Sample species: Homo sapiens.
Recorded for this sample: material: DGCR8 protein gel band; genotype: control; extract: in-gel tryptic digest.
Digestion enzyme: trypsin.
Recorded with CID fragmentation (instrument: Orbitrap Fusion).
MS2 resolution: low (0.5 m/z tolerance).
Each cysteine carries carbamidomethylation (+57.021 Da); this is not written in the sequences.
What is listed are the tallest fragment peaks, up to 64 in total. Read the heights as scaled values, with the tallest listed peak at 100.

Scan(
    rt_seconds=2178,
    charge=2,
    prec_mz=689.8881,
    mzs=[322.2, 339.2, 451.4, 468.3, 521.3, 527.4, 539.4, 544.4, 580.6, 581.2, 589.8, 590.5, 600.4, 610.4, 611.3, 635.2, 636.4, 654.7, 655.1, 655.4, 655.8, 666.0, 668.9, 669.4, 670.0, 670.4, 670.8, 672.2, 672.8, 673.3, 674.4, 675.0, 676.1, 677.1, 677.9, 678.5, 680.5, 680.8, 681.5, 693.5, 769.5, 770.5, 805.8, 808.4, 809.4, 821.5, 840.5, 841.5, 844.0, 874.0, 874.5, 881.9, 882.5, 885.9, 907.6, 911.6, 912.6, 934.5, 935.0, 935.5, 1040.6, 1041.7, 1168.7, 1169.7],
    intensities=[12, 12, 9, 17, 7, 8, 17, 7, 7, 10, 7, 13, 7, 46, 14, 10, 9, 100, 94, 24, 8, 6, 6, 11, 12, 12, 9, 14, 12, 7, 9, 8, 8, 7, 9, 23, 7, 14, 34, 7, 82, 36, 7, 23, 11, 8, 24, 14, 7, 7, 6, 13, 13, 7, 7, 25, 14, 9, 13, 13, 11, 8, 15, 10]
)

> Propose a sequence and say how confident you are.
{"PLGAEAAPGALGQVK": "99%"}

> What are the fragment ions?
544.4 (y5) | 769.5 (y8) | 840.5 (y9) | 911.6 (y10) | 1040.6 (y11) | 1168.7 (y13) | 339.2 (b4) | 468.3 (b5) | 539.4 (b6) | 610.4 (b7) | 527.4 (y5-NH3) | 655.4 (y7-NH3) | 521.3 (b6-H2O) | 680.8 (prec-H2O 2+) | 611.3 (b7 isotope) | 770.5 (y8 isotope) | 841.5 (y9 isotope) | 912.6 (y10 isotope) | 1041.7 (y11 isotope) | 1169.7 (y13 isotope)

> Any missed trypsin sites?
No missed cleavages.

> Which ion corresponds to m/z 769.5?
The signal at m/z 769.5 corresponds to y8, namely the last 8 residues (PGALGQVK), charge 1+.

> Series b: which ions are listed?
b4, b5, b6 and b7.